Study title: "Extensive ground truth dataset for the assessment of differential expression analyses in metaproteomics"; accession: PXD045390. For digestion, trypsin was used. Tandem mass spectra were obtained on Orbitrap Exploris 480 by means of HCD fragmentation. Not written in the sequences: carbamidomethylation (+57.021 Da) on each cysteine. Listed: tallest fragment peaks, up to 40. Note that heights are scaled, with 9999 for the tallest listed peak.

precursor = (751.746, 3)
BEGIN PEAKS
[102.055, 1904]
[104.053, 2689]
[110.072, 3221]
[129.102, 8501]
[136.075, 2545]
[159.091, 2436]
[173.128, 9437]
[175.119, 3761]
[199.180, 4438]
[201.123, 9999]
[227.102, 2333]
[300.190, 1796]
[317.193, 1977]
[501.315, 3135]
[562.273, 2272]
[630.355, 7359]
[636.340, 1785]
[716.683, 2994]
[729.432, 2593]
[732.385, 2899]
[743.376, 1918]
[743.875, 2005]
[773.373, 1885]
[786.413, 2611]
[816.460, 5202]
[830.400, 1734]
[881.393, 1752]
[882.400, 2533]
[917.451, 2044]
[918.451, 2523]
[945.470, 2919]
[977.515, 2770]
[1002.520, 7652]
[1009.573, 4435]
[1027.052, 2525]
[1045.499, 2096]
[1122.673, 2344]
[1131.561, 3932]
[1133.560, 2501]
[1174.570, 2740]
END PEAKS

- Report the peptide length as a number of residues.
  Residues: 22.

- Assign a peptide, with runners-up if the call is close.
  SLVSVRPVGNIEGESVEAIAAR 99%

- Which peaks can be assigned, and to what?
  175.119 y1; 317.193 y3; 501.315 y5; 630.355 y6; 729.432 y7; 816.460 y8; 1002.520 y10; 1131.561 y11; 977.515 y19²⁺; 1027.052 y20²⁺; 201.123 b2; 300.190 b3; 1009.573 b10; 1122.673 b11; 173.128 a2; 102.055 immonium E

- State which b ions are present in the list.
  b2, b3, b10 and b11.

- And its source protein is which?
  Transmembrane protein (RL4497, Q1MAQ5, Rhizobium johnstonii), residues 342 to 363 (shared; other genes: 10).

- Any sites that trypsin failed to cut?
  Missed cleavages: none.